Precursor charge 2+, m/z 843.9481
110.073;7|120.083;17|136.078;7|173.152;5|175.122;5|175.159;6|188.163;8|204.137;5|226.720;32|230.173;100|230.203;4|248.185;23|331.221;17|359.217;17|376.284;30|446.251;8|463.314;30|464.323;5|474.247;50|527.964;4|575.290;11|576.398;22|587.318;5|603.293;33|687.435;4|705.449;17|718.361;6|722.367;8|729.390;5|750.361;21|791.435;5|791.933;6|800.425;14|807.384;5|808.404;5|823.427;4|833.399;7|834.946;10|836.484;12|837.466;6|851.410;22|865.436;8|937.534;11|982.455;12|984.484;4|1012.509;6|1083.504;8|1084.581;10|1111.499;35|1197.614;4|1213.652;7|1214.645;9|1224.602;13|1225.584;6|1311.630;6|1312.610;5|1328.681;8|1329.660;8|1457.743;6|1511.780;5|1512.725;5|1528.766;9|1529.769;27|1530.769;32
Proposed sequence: (+229.16)-EDEFTMELSK(+229.16)
Match confidence: 99%
Modified residues: a TMT 6/10/11-plex tag on the N-terminus and a TMT 6/10/11-plex tag on K10; Elemental formula: C68[13C]8H121N13[15N]2O25S; Calculated monoisotopic mass: 1685.8588 Da; Precursor mass error: +13.5 ppm; Matched intensity: 65%; Bonds covered: 9 of 9; Order not shown by the fragments: none
Annotation: 230.173 cleaved tag | 474.247 b2 | 1111.499 b7 | 603.293 b3 | 463.314 y2 | 376.284 y1 | 851.410 b5 | 576.398 y3 | 750.361 b4 | 331.221 a1 | 705.449 y4 | 359.217 b1 | 120.083 immonium F | 1224.602 b8 | 982.455 b6 | 836.484 y5 | 575.290 a3 | 937.534 y6 | 834.946 precursor-H2O^2+ | 1214.645 y8 13C | 446.251 a2 | 1083.504 a7 | 722.367 a4 | 1328.681 y9 | 1213.652 y8 | 833.399 b5-H2O | 1311.630 b9 | 464.323 y2 13C | 687.435 y4-H2O | 823.427 a5

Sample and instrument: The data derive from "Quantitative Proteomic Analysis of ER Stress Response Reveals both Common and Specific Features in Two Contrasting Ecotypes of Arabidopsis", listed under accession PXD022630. Species of origin: Arabidopsis thaliana. Recorded for this sample: material: whole seedlings. Proteolysis: trypsin. Instrument: Q Exactive (fragmentation by HCD).